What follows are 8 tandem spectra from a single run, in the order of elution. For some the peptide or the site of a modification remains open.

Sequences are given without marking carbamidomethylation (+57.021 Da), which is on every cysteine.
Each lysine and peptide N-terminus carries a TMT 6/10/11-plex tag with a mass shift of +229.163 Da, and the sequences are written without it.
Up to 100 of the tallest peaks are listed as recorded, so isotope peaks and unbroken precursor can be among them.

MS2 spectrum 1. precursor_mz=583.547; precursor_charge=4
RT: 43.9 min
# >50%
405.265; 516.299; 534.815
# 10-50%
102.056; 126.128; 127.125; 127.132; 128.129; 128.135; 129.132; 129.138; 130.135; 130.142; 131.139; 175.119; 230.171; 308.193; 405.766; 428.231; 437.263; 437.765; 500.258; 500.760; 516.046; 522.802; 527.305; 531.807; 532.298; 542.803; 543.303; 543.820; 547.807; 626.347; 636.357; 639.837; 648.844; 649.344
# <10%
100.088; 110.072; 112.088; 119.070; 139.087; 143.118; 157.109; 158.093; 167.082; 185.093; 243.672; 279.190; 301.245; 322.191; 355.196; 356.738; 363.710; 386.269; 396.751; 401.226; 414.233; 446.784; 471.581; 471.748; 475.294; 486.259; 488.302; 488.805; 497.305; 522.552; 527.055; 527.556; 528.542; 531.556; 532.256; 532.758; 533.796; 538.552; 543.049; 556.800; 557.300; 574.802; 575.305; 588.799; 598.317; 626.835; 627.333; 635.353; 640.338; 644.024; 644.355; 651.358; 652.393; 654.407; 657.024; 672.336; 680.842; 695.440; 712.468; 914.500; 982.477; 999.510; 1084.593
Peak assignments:
y1	175.12
y5++	437.26
y10+++	471.58
b1	386.27
b3++	322.19
b7++	532.26
b8++	588.80
y1-H2O	157.11
y1-NH3	158.09
y4-CH4SO	712.47
y5-CH4SO++	405.27
b2-NH3	497.31
b3-NH3	626.35
b7-CH4SO	999.51
b10-H3PO4++	680.84
imm(E)	102.06
imm(R-NH3)	112.09
cleaved tag	230.17
reporter ion	126.13
reporter ion	127.13
reporter ion	127.13
reporter ion	128.13
reporter ion	128.14
reporter ion	129.13
reporter ion	129.14
reporter ion	130.14
reporter ion	130.14
reporter ion	131.14
y5-CH4SO++ M+1	405.77
y5++ M+1	437.77
b7++ M+1	532.76
Proposed peptide: RQEM(+15.99)ESGITT(+79.97)PPKM(+15.99)R
Estimated confidence: likely
Other possibilities: RQEM(+15.99)ESGIT(+79.97)TPPKM(+15.99)R (unlikely)

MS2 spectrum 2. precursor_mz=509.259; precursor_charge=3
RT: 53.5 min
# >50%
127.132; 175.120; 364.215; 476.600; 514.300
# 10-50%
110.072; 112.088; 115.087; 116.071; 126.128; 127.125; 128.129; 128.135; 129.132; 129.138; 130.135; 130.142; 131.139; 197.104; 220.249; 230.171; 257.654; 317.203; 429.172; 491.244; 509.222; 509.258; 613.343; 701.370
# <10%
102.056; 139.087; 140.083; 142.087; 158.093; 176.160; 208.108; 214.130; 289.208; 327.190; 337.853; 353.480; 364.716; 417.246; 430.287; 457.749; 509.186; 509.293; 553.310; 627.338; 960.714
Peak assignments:
y1	175.12
y3	417.25
y4	514.30
y4++	257.65
y6++	364.22
b1	317.20
b2	430.29
y1-NH3	158.09
y5-NH3++	327.19
b5-H3PO4	701.37
b7-H3PO4++	457.75
b10-H3PO4++	627.34
a1	289.21
p-H3PO4+++	476.60
p+++	509.26
int(GR)	214.13
imm(E)	102.06
imm(R-NH3)	112.09
cleaved tag	230.17
reporter ion	126.13
reporter ion	127.13
reporter ion	127.13
reporter ion	128.13
reporter ion	128.14
reporter ion	129.13
reporter ion	129.14
reporter ion	130.14
reporter ion	130.14
reporter ion	131.14
y6++ M+1	364.72
Proposed peptide: SISS(+79.97)DGRPLER
Estimated confidence: possible
Other possibilities: SIS(+79.97)SDGRPLER (possible)

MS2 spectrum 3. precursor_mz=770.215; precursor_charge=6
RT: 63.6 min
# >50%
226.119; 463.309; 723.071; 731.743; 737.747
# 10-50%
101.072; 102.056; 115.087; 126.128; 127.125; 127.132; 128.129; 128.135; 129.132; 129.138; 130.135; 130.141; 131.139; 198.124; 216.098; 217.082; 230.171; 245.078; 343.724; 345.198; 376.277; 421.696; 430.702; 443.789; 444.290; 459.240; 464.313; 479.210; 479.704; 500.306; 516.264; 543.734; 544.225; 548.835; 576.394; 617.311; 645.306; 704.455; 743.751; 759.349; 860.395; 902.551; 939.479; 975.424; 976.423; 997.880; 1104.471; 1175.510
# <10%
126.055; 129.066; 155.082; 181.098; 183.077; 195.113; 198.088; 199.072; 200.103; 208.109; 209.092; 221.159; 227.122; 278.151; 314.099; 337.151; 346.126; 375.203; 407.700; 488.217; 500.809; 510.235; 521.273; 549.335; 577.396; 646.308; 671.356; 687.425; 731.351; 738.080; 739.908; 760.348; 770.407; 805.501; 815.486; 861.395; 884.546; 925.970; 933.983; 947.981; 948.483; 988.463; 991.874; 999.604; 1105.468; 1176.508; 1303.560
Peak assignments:
y1	376.28
y2	463.31
y3	576.39
y4	704.46
y5	805.50
y6	902.55
y7	999.60
y7++	500.31
y8++	548.84
b1	345.20
b3	459.24
b4	516.26
b5	645.31
b6	759.35
b7	860.40
b8	975.42
b9	1104.47
b10	1175.51
b11	1303.56
y4-NH3	687.43
y4-H2O++	343.72
y6-H2O	884.55
a5	617.31
a6	731.35
int(TDE)	346.13
int(PPPTQ)	521.27
imm(Q)	101.07
imm(E)	102.06
cleaved tag	230.17
reporter ion	126.13
reporter ion	127.13
reporter ion	127.13
reporter ion	128.13
reporter ion	128.14
reporter ion	129.13
reporter ion	129.14
reporter ion	130.14
reporter ion	130.14
reporter ion	131.14
y2 M+1	464.31
y7++ M+1	500.81
y8++ M+1	549.34
y3 M+1	577.40
b5 M+1	646.31
b6 M+1	760.35
b7 M+1	861.40
b8 M+1	976.42
b9 M+1	1105.47
b10 M+1	1176.51
Proposed peptide: DGGGENTDEAQPQPQSQS(+79.97)PSSNKRPSNSTPPPTQLSK
Estimated confidence: unlikely
Other possibilities: DGGGENTDEAQPQPQSQSPSSNKRPSNST(+79.97)PPPTQLSK (unlikely); DGGGENTDEAQPQPQSQSPSSNKRPS(+79.97)NSTPPPTQLSK (unlikely); DGGGENTDEAQPQPQS(+79.97)QSPSSNKRPSNSTPPPTQLSK (unlikely)

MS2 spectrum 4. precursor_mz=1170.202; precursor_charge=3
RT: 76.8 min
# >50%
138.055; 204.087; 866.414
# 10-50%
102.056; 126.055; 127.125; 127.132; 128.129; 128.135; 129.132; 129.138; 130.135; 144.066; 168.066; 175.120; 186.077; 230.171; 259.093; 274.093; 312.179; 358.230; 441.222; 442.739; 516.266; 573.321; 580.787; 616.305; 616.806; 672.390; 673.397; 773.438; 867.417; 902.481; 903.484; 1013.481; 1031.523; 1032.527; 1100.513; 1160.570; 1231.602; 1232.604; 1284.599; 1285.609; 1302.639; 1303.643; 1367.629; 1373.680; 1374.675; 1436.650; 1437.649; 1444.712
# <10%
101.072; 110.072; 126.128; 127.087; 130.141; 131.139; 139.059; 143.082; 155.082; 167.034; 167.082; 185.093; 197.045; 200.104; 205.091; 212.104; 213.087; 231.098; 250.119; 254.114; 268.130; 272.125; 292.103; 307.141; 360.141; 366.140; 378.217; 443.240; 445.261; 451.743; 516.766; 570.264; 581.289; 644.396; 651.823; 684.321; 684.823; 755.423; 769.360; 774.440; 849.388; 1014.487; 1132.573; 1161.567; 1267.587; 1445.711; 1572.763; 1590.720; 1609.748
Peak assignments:
y1	175.12
y2	312.18
y3	441.22
y4	570.26
y6	769.36
y7	866.41
y8	1013.48
y9	1100.51
y11	1284.60
b1	358.23
b2	445.26
b3	573.32
b4	672.39
b5	773.44
b6	902.48
b7	1031.52
b8	1160.57
b9	1231.60
b10	1302.64
b11	1373.68
b12	1444.71
b13	1572.76
y7-NH3	849.39
y12-H3PO4	1367.63
y12-H3PO4++	684.32
b5-H2O	755.42
a4	644.40
a8	1132.57
int(GP-CO)	127.09
int(AA)	143.08
int(GP)	155.08
int(PS-H2O)	167.08
int(PS)	185.09
int(AQ)	200.10
int(TE-H2O)	213.09
int(TE)	231.10
int(EAA-H2O)	254.11
int(EE)	259.09
int(EAA)	272.13
int(TEE)	360.14
imm(Q)	101.07
imm(E)	102.06
imm(H)	110.07
cleaved tag	230.17
reporter ion	126.13
reporter ion	127.13
reporter ion	127.13
reporter ion	128.13
reporter ion	128.14
reporter ion	129.13
reporter ion	129.14
reporter ion	130.14
reporter ion	130.14
reporter ion	131.14
b4 M+1	673.40
y12-H3PO4++ M+1	684.82
b5 M+1	774.44
y7 M+1	867.42
b6 M+1	903.48
y8 M+1	1014.49
b7 M+1	1032.53
b8 M+1	1161.57
b9 M+1	1232.60
y11 M+1	1285.61
b10 M+1	1303.64
b11 M+1	1374.68
b12 M+1	1445.71
Proposed peptide: QSQVTEEEAAAAQTEGPST(+79.97)PSSFPAQEEHR
Estimated confidence: confident
Other possibilities: -

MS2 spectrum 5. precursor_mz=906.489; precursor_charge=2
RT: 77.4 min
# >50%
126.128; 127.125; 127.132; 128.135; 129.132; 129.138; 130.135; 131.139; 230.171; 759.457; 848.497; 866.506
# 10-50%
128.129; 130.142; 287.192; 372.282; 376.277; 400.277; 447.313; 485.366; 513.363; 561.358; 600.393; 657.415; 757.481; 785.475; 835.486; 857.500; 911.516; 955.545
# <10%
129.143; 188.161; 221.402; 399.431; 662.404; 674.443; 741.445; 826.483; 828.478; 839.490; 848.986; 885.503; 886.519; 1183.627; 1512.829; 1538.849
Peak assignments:
y1	376.28
y2	447.31
y3	561.36
y4	662.40
y5	759.46
b1	287.19
b2	400.28
b3	513.36
b4	600.39
b5	657.42
b6	785.48
b7	886.52
y5-H2O	741.45
y6-H3PO4	828.48
b8-H3PO4	955.55
a2	372.28
a3	485.37
a6	757.48
p-H3PO4++	857.50
cleaved tag	230.17
reporter ion	126.13
reporter ion	127.13
reporter ion	127.13
reporter ion	128.13
reporter ion	128.14
reporter ion	129.13
reporter ion	129.14
reporter ion	129.14
reporter ion	130.14
reporter ion	130.14
reporter ion	131.14
Proposed peptide: GLLSGQTS(+79.97)PTNAK
Estimated confidence: confident
Other possibilities: -

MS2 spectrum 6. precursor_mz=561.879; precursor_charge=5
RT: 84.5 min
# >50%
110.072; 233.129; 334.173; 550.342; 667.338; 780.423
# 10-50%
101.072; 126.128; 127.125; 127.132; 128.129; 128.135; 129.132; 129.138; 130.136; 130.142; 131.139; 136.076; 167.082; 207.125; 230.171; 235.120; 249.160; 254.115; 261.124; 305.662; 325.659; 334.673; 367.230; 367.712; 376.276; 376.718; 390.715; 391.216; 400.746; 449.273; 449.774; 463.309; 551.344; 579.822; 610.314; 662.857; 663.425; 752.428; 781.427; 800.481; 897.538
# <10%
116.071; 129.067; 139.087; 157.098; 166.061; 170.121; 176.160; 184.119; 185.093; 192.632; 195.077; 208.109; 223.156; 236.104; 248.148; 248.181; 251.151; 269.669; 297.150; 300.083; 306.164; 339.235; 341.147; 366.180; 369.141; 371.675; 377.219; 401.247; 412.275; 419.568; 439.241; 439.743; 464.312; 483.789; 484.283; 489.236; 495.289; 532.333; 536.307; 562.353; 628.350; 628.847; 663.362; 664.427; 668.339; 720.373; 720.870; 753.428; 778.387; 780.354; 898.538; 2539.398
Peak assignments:
y1	376.28
y2	463.31
y3	550.34
y4	663.43
y5	800.48
y5++	400.75
y6	897.54
y6++	449.27
y8++	536.31
y9++	579.82
y10++	628.35
b1	367.23
b1++	184.12
b2	495.29
b2++	248.15
b3	610.31
b3++	305.66
b4	667.34
b4++	334.17
b5	780.42
b5++	390.72
b6++	439.24
y2-H2O++	223.16
y3-H2O	532.33
y7-H2O++	483.79
y11-H3PO4++	662.86
y12-H3PO4++	720.37
b3-NH3++	297.15
b4-NH3++	325.66
a1	339.24
a5	752.43
int(PS-CO)	157.10
int(PS-H2O)	167.08
int(PS)	185.09
int(PH-CO)	207.13
int(PY-CO)	233.13
int(PH)	235.12
int(HL)	251.15
int(PY)	261.12
int(PYID)	489.24
imm(Q)	101.07
imm(H)	110.07
imm(Y)	136.08
cleaved tag	230.17
reporter ion	126.13
reporter ion	127.13
reporter ion	127.13
reporter ion	128.13
reporter ion	128.14
reporter ion	129.13
reporter ion	129.14
reporter ion	130.14
reporter ion	130.14
reporter ion	131.14
b3++ M+1	306.16
b4++ M+1	334.67
b5++ M+1	391.22
y5++ M+1	401.25
b6++ M+1	439.74
y6++ M+1	449.77
y2 M+1	464.31
y3 M+1	551.34
y11-H3PO4++ M+1	663.36
y4 M+1	664.43
b4 M+1	668.34
y12-H3PO4++ M+1	720.87
a5 M+1	753.43
b5 M+1	781.43
y6 M+1	898.54
Proposed peptide: HQDGLPYIDDS(+79.97)PSSSPHLSSK
Estimated confidence: confident
Other possibilities: -

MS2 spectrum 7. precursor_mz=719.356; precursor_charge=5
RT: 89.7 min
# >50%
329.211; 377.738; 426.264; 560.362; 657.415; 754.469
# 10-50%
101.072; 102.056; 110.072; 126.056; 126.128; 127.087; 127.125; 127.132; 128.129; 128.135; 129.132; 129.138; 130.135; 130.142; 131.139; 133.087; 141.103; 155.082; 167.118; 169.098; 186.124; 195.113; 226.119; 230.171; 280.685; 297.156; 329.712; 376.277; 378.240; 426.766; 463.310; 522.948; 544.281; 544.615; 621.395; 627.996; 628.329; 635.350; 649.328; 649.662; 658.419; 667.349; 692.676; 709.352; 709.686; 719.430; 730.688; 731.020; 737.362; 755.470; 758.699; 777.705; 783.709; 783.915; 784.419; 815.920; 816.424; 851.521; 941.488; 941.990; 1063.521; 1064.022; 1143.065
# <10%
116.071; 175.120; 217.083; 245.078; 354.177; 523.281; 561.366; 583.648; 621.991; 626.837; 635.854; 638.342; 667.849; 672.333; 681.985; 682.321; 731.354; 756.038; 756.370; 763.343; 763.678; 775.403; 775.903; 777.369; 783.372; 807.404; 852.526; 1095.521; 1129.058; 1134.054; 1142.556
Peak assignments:
y1	376.28
y2	463.31
y3	560.36
y3++	280.69
y4	657.42
y4++	329.21
y5	754.47
y5++	377.74
y6	851.52
y6++	426.26
y13++	775.40
b9++	667.35
b15+++	681.99
b17+++	763.34
b12-H3PO4++	815.92
b17-H3PO4++	1095.52
int(GP-CO)	127.09
int(PA-CO)	141.10
int(GP)	155.08
int(PP-CO)	167.12
int(PA)	169.10
int(PP)	195.11
int(TD)	217.08
int(QP)	226.12
int(ED)	245.08
int(PAQ)	297.16
int(GPAQ)	354.18
imm(Q)	101.07
imm(E)	102.06
cleaved tag	230.17
reporter ion	126.13
reporter ion	127.13
reporter ion	127.13
reporter ion	128.13
reporter ion	128.14
reporter ion	129.13
reporter ion	129.14
reporter ion	130.14
reporter ion	130.14
reporter ion	131.14
y4++ M+1	329.71
y5++ M+1	378.24
y6++ M+1	426.77
y3 M+1	561.37
y4 M+1	658.42
b9++ M+1	667.85
b15+++ M+1	682.32
y5 M+1	755.47
b17+++ M+1	763.68
y13++ M+1	775.90
b12-H3PO4++ M+1	816.42
y6 M+1	852.53
Proposed peptide: M(+15.99)GRFPVREDLS(+79.97)DVTDEDTGPAQPPPPSK
Estimated confidence: probable
Other possibilities: -

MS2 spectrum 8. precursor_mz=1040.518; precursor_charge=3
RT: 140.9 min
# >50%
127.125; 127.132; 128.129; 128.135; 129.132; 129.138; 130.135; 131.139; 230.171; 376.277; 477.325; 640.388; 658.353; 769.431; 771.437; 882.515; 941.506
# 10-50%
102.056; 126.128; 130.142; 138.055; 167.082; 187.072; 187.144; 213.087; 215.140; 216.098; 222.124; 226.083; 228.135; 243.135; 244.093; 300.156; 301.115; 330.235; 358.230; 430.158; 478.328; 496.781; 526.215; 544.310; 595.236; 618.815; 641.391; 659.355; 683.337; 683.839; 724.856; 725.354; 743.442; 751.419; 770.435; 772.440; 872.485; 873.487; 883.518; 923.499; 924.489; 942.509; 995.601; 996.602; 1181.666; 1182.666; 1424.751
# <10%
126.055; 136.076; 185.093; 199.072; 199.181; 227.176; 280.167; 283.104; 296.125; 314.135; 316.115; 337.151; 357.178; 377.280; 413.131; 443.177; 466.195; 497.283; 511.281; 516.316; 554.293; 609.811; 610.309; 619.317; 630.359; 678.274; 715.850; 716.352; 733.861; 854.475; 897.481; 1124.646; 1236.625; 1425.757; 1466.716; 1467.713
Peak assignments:
y1	376.28
y2	477.33
y3	640.39
y4	769.43
y5	882.52
y6	995.60
y7	1124.65
y8	1181.67
y10	1424.75
b1	358.23
b2	544.31
b3	658.35
b4	771.44
b5	872.49
y4-H2O	751.42
b5-H2O	854.48
b6-H3PO4	941.51
a1	330.24
a2	516.32
a3	630.36
a4	743.44
int(PS-H2O)	167.08
int(PS)	185.09
int(EG)	187.07
int(LT-CO)	187.14
int(IL-CO)	199.18
int(LT)	215.14
int(NE-CO)	216.10
int(NE-H2O)	226.08
int(IL)	227.18
int(NL)	228.14
int(EI)	243.14
int(NE)	244.09
int(NEG-H2O)	283.10
int(PSE-H2O)	296.13
int(GEI)	300.16
int(NEG)	301.12
int(PSE)	314.14
int(EGE)	316.12
int(LNE)	357.18
int(NEGE)	430.16
int(PSEE)	443.18
imm(E)	102.06
imm(Y)	136.08
cleaved tag	230.17
reporter ion	126.13
reporter ion	127.13
reporter ion	127.13
reporter ion	128.13
reporter ion	128.14
reporter ion	129.13
reporter ion	129.14
reporter ion	130.14
reporter ion	130.14
reporter ion	131.14
y1 M+1	377.28
y2 M+1	478.33
y3 M+1	641.39
b3 M+1	659.36
y4 M+1	770.44
b4 M+1	772.44
b5 M+1	873.49
y5 M+1	883.52
b6-H3PO4 M+1	942.51
y6 M+1	996.60
y8 M+1	1182.67
y10 M+1	1425.76
Proposed peptide: QWNLTS(+79.97)PSEETLNEGEILEYTK
Estimated confidence: likely
Other possibilities: QWNLTSPS(+79.97)EETLNEGEILEYTK (unlikely); QWNLTSPSEET(+79.97)LNEGEILEYTK (unlikely)

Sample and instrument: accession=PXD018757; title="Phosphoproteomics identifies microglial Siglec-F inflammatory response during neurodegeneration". Sample origin: Mus musculus. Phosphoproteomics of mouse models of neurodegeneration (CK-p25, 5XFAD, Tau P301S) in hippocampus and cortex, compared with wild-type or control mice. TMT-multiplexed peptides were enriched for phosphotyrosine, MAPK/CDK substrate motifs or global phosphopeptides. The proteins were cleaved with trypsin. Fragmentation by HCD.